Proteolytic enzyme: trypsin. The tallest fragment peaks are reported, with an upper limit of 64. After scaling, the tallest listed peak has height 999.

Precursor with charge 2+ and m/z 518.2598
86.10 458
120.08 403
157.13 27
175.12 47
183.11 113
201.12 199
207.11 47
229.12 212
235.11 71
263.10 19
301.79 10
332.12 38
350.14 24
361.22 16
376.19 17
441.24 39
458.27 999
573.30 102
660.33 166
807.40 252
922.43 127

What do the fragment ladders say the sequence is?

With a charge of 2+, the precursor at m/z 518.2598 amounts to 1034.505 Da as a neutral molecule.

y series, reading in from the C-terminus, initial value water plus a proton (19.018):
y1 175.12: +156.10 = R
y3 361.22: +186.10 = a gap, perhaps S + V
y4 458.27: +97.05 = P
y5 573.30: +115.03 = D
y6 660.33: +87.03 = S
y7 807.40: +147.07 = F
y8 922.43: +115.03 = D
Going from the last y ion to the whole peptide (MH+): 113.08 = L/I

The b ladder begins at 1.007 (a proton) and is read from the N-terminus:
b2 229.12: +228.11 = a gap, perhaps D + L/I, or E + V, or M + P
b3 376.19: +147.07 = F

Partial sequence: LDFSDP[gap 186.10]R. Read L as L or I.

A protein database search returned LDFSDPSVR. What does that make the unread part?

- SV: calculated 186.100, observed 186.10
The peptide's calculated mass is 1034.503 Da.

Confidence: 0.99
What each peak is: 458.27 is y4; 86.10 is immonium L/I; 120.08 is immonium F; 807.40 is y7; 229.12 is b2; 201.12 is a2; 660.33 is y6; 922.43 is y8; 573.30 is y5; 235.11 is internal-FS; 207.11 is internal-FS-CO; 175.12 is y1; 441.24 is y4-NH3; 332.12 is internal-DFS-H2O; 350.14 is internal-DFS; 263.10 is internal-DF; 376.19 is b3; 361.22 is y3